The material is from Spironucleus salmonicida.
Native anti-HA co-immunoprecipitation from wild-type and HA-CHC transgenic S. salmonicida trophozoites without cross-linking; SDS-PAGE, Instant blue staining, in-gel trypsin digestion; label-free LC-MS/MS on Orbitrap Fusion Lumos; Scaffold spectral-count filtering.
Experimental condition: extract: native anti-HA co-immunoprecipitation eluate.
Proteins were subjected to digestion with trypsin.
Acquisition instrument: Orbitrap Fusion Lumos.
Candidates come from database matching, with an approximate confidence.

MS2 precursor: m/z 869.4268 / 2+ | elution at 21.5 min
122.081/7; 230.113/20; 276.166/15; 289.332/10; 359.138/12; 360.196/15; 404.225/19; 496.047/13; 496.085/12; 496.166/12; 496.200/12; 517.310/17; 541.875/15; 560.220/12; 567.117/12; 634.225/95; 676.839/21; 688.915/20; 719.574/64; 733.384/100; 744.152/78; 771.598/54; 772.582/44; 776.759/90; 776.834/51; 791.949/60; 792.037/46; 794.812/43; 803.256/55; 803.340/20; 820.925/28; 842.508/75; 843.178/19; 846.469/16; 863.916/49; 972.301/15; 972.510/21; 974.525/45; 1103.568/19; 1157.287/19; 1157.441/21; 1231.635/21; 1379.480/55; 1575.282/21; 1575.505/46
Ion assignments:
276.166	y2
360.196	b3
404.225	y3
517.310	y4
733.384	y6
846.469	y7
974.525	y8
1103.568	y9
1231.635	y10
Potential peptides:
1) LVM[Oxidation]M[Oxidation]QEQISELQTR - secure, 99%
Mods: oxidation on M3 and oxidation on M4
Elemental formula: C71H124N20O26S2
Precursor mass error: -2.7 ppm
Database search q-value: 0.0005
Source protein: WD40 and SMC domain-containing protein (SS50377_12942, V6LQX5)
Residues: 1024-1037
Organism: Spironucleus salmonicida
Measured neutral mass: 1736.839 Da
Residues the ladder does not order: L1-M3, S9-E10, T13-R14